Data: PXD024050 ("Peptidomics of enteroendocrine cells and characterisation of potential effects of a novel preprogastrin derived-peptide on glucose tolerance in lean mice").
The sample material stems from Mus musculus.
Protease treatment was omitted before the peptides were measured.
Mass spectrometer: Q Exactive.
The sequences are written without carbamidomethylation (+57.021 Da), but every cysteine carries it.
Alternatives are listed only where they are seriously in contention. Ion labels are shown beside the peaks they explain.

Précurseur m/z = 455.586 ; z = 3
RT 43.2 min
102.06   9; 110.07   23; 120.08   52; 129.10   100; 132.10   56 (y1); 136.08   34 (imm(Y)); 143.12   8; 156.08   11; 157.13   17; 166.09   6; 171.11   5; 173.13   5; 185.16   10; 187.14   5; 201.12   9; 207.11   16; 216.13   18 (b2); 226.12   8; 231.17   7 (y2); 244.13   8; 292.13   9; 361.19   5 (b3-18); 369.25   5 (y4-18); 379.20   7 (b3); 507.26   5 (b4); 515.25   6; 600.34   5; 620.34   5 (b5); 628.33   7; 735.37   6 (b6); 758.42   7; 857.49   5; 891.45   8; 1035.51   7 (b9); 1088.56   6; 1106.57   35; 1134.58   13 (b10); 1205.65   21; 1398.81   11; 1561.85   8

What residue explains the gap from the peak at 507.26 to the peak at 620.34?
The separation is 113.08, consistent with leucine or isoleucine (L/I) at residue mass 113.08.

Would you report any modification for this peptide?
Modifications to report: none.

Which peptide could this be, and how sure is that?
SKYQLDKDGVVL 99%

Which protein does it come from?
Protein disulfide-isomerase (P4hb, P09103), residues 196 to 207.